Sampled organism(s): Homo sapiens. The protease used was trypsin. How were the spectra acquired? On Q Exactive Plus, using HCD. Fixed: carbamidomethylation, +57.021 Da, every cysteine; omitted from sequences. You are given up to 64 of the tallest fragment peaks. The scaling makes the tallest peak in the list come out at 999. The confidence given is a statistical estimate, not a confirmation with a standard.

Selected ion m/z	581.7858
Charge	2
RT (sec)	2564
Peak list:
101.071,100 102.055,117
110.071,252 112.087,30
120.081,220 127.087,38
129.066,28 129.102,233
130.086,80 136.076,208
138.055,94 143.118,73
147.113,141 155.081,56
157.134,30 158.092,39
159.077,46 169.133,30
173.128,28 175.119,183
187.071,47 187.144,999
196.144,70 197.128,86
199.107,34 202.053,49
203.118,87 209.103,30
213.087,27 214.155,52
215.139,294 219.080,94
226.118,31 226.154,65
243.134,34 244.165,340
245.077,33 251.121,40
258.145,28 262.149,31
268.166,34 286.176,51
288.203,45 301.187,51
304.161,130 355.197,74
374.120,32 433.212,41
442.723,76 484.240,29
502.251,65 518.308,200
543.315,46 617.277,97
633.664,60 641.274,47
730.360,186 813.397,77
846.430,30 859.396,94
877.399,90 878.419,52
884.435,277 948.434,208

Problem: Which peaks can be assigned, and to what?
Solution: 187.144 [a2]; 244.165 [y2]; 215.139 [b2]; 884.435 [y8-CH4SO]; 129.102 [y1-H2O]; 948.434 [y8]; 730.360 [y6]; 147.113 [y1]; 102.055 [imm(E)]; 617.277 [y5]; 219.080 [internal AM(ox)]; 877.399 [y7]; 197.128 [b2-H2O]; 130.086 [y1-NH3]; 813.397 [y7-CH4SO]; 355.197 [y3-H2O]; 226.154 [y2-H2O]; 502.251 [y4]; 286.176 [b3]; 433.212 [b4]; 268.166 [b3-H2O]; 245.077 [internal DE]; 374.120 [internal DEE]; 484.240 [y4-H2O]

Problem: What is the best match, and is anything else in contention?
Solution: TLAM(ox)LDEEPK
Reliability: very strong, 99%

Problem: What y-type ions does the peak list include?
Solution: y1, y2, y4, y5, y6, y7 and y8.

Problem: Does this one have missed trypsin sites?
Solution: The peptide contains none.

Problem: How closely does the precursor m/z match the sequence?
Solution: Calculated m/z 581.7866 implies an error of -1.5 ppm.